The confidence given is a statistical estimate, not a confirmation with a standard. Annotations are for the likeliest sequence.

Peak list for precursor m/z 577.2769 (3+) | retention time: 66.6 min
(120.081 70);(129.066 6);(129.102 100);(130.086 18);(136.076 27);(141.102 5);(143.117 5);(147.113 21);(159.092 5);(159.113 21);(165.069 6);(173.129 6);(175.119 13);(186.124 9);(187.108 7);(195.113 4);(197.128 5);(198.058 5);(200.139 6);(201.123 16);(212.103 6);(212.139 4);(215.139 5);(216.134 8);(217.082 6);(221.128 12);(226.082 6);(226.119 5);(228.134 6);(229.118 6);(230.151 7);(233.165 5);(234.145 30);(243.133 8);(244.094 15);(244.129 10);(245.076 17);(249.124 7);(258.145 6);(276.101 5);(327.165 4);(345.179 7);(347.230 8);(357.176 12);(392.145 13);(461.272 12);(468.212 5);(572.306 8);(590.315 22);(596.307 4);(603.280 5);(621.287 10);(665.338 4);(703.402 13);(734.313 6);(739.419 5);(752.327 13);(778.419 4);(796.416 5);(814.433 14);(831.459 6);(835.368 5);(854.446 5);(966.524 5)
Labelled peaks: y(1) = 147.11 | y(2) = 234.15 | y(3) = 347.23 | y(4) = 461.27 | y(5) = 590.32 | y(6) = 703.40 | y(7) = 831.46 | b(2) = 230.15 | b(3) = 345.18 | b(5) = 621.29 | b(6) = 752.33 | y(1)-H2O = 129.10 | y(1)-NH3 = 130.09 | y(2)-H2O = 216.13 | y(5)-H2O = 572.31 | y(7)-NH3 = 814.43 | b(2)-H2O = 212.14 | b(3)-H2O = 327.17 | b(5)-H2O = 603.28 | b(6)-H2O = 734.31 | b(7)-CH4SO = 835.37 | int. LEN = 357.18 | int. DEF = 392.15 | imm F = 120.08
Assignment: TKDEFMM[Oxidation]QLENLSK [0.98]
Molecular formula: C73H120N18O26S2
Calculated mass: 1728.8063 Da
Explained intensity: 58%
Bonds covered: 11 of 13
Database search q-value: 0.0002
Protein match: Lipoprotein (TDE_2188, Q73KM9)
Location: 498-511
Species: Treponema denticola
Precursor neutral mass: 1728.809 Da
Order not fixed by the main ion series: T1-K2, E4-F5

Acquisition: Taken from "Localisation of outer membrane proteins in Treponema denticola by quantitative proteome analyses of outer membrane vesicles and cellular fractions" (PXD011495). Species sampled: Treponema denticola ATCC 35405. Sample details: strain: ATCC 35405. Digestion of the proteins employed trypsin. These spectra were measured on Q Exactive.